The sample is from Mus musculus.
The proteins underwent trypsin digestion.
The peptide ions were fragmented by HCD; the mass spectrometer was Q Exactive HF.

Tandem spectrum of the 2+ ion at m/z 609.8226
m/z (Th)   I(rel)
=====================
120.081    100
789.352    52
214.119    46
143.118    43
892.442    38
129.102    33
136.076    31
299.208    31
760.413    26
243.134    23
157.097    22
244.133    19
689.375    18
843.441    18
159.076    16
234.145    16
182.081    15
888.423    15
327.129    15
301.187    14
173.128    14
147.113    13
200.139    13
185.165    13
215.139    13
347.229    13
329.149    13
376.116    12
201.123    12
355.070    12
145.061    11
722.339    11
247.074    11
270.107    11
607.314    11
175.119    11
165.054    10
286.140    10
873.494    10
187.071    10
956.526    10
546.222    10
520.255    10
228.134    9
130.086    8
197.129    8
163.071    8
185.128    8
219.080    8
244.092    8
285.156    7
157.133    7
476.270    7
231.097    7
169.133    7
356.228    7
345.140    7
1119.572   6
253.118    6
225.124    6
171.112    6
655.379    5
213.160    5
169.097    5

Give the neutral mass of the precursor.
The calculation (m/z − 1.00728) × 2 returns 1217.631 Da.

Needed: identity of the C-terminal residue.
Lysine, symbol K.

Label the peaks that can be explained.
a2 129.102
y1-17 130.086
y1 147.113
b2 157.097
b3 214.119
int(GGI) 228.134
y2 234.145
int(GGIG) 285.156
int(GID) 286.140
y3 347.229
int(DME) 376.116
y4 476.270
y5 607.314
y6 722.339
y8 892.442
y11 1119.572

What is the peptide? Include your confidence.
VGGIGIDMEISK
Match confidence: 0.99

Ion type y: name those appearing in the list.
y1, y2, y3, y4, y5, y6, y8 and y11.